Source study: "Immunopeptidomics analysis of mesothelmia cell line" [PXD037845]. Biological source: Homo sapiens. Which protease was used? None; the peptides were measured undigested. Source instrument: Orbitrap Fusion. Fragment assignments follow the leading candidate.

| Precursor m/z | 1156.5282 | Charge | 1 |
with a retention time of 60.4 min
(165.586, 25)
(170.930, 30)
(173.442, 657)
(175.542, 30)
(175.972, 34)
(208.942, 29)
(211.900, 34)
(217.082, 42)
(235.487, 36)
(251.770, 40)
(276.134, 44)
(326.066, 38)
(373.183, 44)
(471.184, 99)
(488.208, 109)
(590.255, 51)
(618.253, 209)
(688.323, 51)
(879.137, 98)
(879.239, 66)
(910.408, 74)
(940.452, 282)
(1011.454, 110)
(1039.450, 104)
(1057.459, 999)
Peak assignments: y7 (940.45), b2 +SE (217.08), b3 +R (373.18), b4 +D (488.21), b7 +FFQ (910.41), b8 +E (1039.45), b4-NH3 (471.18), b5-NH3 (618.25), a8 (1011.45)
Ranking:
- SERDFFQEV, 99%
Backbone bonds with an ion: 5 of 8; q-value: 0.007; From protein: Thioredoxin domain-containing protein 9 (TXNDC9, O14530); Position in protein: 78-86; Protein's organism: Homo sapiens; Neutral mass: 1155.521 Da; Residues the ladder does not order: S1-E2, F5-Q7